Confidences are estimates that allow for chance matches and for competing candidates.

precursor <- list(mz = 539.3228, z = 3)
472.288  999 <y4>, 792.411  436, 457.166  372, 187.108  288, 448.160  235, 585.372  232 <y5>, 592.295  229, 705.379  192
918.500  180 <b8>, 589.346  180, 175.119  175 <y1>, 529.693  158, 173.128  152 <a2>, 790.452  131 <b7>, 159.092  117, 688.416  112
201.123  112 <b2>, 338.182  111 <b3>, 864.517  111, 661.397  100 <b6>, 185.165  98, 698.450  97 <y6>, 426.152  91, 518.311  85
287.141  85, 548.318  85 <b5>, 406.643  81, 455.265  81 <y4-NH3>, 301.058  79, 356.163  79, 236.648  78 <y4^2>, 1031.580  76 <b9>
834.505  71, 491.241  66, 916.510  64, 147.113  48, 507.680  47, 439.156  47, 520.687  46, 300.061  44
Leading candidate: LSHPLLEQLLPSLR (99%)
Molecular formula: C74H126N20O20
Precursor mass error: +0.5 ppm
Share of listed intensity explained: 43%
Precursor neutral mass: 1614.947 Da
Residues the ladder does not order: L1-S2, P4-L5, P11-L13

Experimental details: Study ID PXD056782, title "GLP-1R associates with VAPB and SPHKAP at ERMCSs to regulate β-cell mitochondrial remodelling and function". Sample origin: Rattus norvegicus. Conditions of this sample: material: beta cell line (insulinoma cells); extract: anti-FLAG co-immunoprecipitate, on-bead tryptic digest. Proteins were proteolysed with trypsin. MS/MS on Q Exactive, fragmentation by HCD.